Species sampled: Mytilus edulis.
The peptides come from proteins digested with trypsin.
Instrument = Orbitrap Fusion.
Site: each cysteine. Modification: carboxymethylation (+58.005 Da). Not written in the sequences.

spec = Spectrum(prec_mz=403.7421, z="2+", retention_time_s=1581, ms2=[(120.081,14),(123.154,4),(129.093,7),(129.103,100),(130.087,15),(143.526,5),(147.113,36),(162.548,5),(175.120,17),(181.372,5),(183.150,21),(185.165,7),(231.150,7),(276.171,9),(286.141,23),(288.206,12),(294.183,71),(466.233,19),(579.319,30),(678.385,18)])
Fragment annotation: 147.113 = y1 +K, 294.183 = y2 +F, 466.233 = y4 +GD, 579.319 = y5 +I, 678.385 = y6 +V, 129.103 = y1-H2O, 130.087 = y1-NH3, 276.171 = y2-H2O, 286.141 = int(IGD), 120.081 = imm. F
Peptide matches: {"KVIGDFK": "firm"}
Molecular formula: C38H63N9O10; Calculated monoisotopic mass: 805.4698 Da; Precursor error: -0.2 ppm; Matched intensity: 79%; Bonds covered: 5 of 6; Measured neutral mass: 805.470 Da; Order taken from the database: G4-D5